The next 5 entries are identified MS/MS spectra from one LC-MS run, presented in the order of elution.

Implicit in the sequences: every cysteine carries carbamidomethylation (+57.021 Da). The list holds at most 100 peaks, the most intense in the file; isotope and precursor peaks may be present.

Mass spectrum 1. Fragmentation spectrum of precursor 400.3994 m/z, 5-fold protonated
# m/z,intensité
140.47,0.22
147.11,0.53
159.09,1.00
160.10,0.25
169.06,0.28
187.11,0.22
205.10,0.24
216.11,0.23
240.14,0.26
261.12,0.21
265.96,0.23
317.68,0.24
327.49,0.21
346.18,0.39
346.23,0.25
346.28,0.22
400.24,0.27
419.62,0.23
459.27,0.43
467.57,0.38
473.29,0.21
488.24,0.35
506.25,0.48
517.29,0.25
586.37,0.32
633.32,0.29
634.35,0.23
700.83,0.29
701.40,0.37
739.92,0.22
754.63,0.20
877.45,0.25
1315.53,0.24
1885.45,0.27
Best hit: FGQGAHHGLSEGWKETEK - 90%
Bonds covered: 6 of 17
Fragment matches: 147.11 -> y(1), 159.09 -> immonium W, 160.10 -> immonium W 13C, 205.10 -> b(2), 317.68 -> y(5)^2, 467.57 -> y(12)^3, 488.24 -> y(4)-H2O, 506.25 -> y(4), 634.35 -> y(5), 877.45 -> y(7)

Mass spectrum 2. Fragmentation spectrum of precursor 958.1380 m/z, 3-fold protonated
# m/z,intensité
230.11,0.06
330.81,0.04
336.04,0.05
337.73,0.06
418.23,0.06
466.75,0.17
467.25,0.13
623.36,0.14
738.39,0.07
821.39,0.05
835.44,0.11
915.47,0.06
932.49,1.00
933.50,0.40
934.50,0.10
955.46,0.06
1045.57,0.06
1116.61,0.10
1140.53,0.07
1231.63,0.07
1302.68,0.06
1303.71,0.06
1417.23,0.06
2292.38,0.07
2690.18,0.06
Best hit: KGCWTGPPAGQTQSNADALPPDYSVVR - 90%
Bonds covered: 10 of 26
Fragment matches: 230.11 -> QT internal, 418.23 -> y(7)^2, 466.75 -> y(8)^2, 467.25 -> y(8)^2 13C, 623.36 -> y(5), 738.39 -> y(6), 821.39 -> b(16)^2, 835.44 -> y(7), 915.47 -> y(8)-NH3, 932.49 -> y(8), 933.50 -> y(8) 13C, 934.50 -> y(8) 13C2, 955.46 -> b(9), 1045.57 -> y(9), 1116.61 -> y(10), 1140.53 -> b(11), 1231.63 -> y(11), 1302.68 -> y(12)

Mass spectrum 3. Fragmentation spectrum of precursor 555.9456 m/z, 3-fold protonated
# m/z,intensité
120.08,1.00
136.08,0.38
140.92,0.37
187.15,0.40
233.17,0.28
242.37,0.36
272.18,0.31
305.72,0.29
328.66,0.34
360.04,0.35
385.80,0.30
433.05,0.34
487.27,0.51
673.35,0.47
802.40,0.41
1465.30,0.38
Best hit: LTFQNLM[+15.9949]EWTNPR - 90%
Bonds covered: 3 of 12
Fragment matches: 120.08 -> immonium F, 187.15 -> a(2), 272.18 -> y(2), 328.66 -> y(5)-NH3^2, 487.27 -> y(4), 673.35 -> y(5)

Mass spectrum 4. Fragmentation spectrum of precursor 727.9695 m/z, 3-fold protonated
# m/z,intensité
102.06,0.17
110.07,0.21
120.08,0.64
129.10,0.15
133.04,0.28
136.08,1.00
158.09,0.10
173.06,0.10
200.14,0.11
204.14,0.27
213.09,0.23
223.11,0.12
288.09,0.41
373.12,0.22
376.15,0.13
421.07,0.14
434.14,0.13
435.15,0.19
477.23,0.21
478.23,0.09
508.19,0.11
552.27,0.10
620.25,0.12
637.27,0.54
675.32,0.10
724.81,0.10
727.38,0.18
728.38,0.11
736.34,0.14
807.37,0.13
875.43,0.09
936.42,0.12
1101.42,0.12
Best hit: DGDFICPDYYEAVCGTDGK - 99%
Bonds covered: 9 of 18
Fragment matches: 102.06 -> immonium E, 120.08 -> immonium F, 129.10 -> y(1)-H2O, 133.04 -> immonium C(cam), 136.08 -> immonium Y, 173.06 -> b(2), 204.14 -> y(2), 213.09 -> PD internal, 288.09 -> b(3), 373.12 -> CPD internal, 434.14 -> CGTD internal, 435.15 -> b(4), 477.23 -> y(5), 478.23 -> y(5) 13C, 620.25 -> y(6)-NH3, 637.27 -> y(6), 736.34 -> y(7), 807.37 -> y(8), 936.42 -> y(9)

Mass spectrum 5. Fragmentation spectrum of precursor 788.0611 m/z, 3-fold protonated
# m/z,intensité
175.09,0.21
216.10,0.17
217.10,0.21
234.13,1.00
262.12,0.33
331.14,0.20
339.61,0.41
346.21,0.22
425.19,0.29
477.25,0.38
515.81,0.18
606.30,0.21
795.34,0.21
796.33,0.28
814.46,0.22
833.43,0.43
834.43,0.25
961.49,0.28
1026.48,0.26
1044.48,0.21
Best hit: NFYSAETILTNFQNLEMAQK - 90%
Bonds covered: 7 of 19
Fragment matches: 216.10 -> TN internal, 234.13 -> a(2), 262.12 -> b(2), 346.21 -> y(3), 425.19 -> b(3), 477.25 -> y(4), 606.30 -> y(5), 795.34 -> b(7)-H2O, 796.33 -> b(7)-NH3, 833.43 -> y(7), 834.43 -> y(7) 13C, 961.49 -> y(8)

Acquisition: Source organism: Homo sapiens. Pooled skin (3 mg) lysed in RapiGest or ProteaseMAX in ammonium bicarbonate by sonication and heating; DTT reduction, iodoacetamide alkylation, trypsin digestion 3 or 16 h at 37 or 50 °C; analysed on a Q Exactive. The sample: material: epidermal skin (pooled from donors); extract: ProteaseMAX surfactant; time: 16 h trypsin digestion; digestion temperature: 37 °C. Peptides were produced with trypsin as the protease. Measurements were performed with Q Exactive as the instrument.